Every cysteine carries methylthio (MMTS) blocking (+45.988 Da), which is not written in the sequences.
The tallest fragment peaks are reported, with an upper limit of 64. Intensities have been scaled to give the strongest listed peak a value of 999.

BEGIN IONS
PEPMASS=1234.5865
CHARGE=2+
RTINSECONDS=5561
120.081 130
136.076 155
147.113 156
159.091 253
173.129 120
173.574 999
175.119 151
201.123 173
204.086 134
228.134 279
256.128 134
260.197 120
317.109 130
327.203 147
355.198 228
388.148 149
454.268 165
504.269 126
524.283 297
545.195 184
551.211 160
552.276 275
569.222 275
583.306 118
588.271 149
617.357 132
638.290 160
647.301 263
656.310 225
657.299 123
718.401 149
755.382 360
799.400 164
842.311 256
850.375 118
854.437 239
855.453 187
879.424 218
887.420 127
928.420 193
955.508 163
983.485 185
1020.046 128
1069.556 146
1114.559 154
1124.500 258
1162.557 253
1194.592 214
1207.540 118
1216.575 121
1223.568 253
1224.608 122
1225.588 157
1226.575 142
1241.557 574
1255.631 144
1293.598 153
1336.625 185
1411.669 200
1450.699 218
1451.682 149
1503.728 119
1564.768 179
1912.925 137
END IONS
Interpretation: LMDLDVEQLGIPEQEYSCVIK [fairly high, 90%]
Mods: only the fixed ones | Monoisotopic mass: 2467.1685 Da | Matched intensity: 16% | Protein match: Proliferating cell nuclear antigen (Pcna, P17918) | Precursor neutral mass: 2467.158 Da | Order not shown by the fragments: L1-D5, V6-L9, P12-V19
Interpreted peaks:
136.076  imm. Y
147.113  y1
260.197  y2
588.271  b5
1114.559  b10
1225.588  precursor-H2O^2
1241.557  y10
1336.625  y11-H2O
1411.669  y12
1564.768  b14-NH3
Looks chimeric with: AGVLSQADYLNLVQCETLEDLK (2+), giving b3 228.134, y4 504.269, y6 718.401, y9 1124.500, y10 1223.568, y12 1450.699

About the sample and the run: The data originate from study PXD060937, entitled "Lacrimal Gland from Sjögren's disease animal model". The origin of the sample is Mus musculus. Recorded for this sample: material: lacrimal gland; strain: NOR/LtJ (NOD-derived); health: Sjögren's disease model (dry eye); time: 38 weeks of age; extract: urea lysate, S-Trap tryptic digest. Digestion was done with trypsin. The mass spectrometer used was Orbitrap Fusion ETD, with HCD as the fragmentation method.